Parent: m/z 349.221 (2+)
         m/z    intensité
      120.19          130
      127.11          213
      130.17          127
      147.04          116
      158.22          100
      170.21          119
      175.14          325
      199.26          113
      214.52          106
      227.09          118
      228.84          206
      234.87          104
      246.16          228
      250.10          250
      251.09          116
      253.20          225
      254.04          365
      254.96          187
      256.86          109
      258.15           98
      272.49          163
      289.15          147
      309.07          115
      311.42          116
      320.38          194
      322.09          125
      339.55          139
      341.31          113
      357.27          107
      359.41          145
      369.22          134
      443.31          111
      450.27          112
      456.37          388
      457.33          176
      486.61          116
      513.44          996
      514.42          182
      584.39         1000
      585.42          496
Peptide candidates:
  LAGPLAR	very strong, 99%
Modified residues: none
Matched intensity: 47%
Bond coverage: 6 of 6
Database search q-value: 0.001
Protein match: Smoothelin-like protein 2 (SMTNL2, Q2TAL5)
Position in protein: 52-58
Species: Homo sapiens
Neutral mass: 696.427 Da
Residues whose order the peaks leave open: none
What each peak is: 175.14 (y1); 228.84 (y4^2+); 246.16 (y2); 359.41 (y3); 456.37 (y4); 513.44 (y5); 514.42 (y5 M+1); 584.39 (y6); 585.42 (y6 M+1)

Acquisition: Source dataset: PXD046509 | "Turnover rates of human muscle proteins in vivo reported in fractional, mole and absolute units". The sample was prepared from Homo sapiens. Experimental condition: material: vastus lateralis muscle; clinical group: healthy, physically active; treatment: daily deuterium oxide (D2O) intake; time: day 8 of D2O intake. Enzymatic digestion was performed using trypsin. Acquired on Q Exactive HF with HCD. Fragment tolerance: 0.5 m/z.